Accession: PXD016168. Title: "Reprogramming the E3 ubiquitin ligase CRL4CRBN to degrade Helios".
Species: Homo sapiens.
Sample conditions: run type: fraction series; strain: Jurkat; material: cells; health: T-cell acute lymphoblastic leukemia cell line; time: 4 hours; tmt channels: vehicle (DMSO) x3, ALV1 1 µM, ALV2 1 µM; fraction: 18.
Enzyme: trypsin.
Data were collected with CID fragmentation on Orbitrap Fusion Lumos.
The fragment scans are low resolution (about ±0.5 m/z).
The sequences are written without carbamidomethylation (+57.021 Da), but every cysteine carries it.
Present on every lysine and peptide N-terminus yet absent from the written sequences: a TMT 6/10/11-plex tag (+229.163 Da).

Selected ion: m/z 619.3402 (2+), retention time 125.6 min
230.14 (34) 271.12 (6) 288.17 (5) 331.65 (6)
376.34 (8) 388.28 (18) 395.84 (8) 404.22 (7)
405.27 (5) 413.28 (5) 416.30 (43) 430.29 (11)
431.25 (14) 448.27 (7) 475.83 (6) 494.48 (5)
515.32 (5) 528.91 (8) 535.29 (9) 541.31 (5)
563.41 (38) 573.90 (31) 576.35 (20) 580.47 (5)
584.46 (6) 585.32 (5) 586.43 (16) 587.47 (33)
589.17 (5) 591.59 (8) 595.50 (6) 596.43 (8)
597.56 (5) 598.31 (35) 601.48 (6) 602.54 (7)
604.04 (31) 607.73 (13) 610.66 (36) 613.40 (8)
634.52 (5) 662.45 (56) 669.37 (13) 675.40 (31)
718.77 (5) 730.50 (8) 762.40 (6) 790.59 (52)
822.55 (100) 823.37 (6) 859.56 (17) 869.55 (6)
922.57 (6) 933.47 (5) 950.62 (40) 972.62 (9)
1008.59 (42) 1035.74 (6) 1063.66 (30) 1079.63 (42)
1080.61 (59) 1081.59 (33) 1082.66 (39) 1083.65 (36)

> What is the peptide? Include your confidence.
WFVQCLR
Match confidence: confident

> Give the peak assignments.
y2: 288.17
a1: 388.28
b1: 416.30
y3-H2O: 430.29
y3-NH3: 431.25
y3: 448.27
a2: 535.29
b2: 563.41
y4: 576.35
precursor-H2O²⁺: 610.66
a3: 634.52
b3: 662.45
y5: 675.40
b4: 790.59
y6: 822.55
y6 M+1: 823.37
a5: 922.57
b5-NH3: 933.47
b5: 950.62
a6: 1035.74
b6: 1063.66